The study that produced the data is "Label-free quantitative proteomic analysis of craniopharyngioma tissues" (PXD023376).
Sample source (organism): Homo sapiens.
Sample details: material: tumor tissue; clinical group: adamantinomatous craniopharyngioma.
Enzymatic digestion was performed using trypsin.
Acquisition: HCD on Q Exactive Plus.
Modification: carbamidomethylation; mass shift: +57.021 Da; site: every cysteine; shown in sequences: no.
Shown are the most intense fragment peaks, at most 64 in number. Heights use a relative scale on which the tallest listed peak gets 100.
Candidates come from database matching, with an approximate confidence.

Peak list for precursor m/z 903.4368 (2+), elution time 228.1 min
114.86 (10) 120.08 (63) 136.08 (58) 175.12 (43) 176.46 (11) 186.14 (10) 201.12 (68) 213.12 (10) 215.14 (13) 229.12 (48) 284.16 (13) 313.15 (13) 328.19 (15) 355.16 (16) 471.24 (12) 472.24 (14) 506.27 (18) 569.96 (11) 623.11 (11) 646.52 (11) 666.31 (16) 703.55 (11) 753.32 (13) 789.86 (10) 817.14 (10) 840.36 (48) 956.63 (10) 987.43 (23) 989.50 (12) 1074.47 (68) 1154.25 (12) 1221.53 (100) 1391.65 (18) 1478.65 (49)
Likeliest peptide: DLVSGLFSFSSCPFSR
Probability: 90%
Molecular formula: C81H120N20O25S
Monoisotopic mass: 1804.8454 Da
Precursor mass error: +7.5 ppm
Bond coverage: 12 of 15
Protein: Ectonucleoside triphosphate diphosphohydrolase 2 (ENTPD2, Q9Y5L3)
Location: 312-327
Protein's organism: Homo sapiens
Observed mass: 1804.859 Da
What each peak is: immonium F (120.08) | y1+ (175.12) | a2+ (201.12) | b2+ (229.12) | b3+ (328.19) | b5+ (472.24) | y4+ (506.27) | y5+ (666.31) | y6+ (753.32) | y7+ (840.36) | y8+ (987.43) | y9+ (1074.47) | y10+ (1221.53) | y12+ (1391.65) | y13+ (1478.65)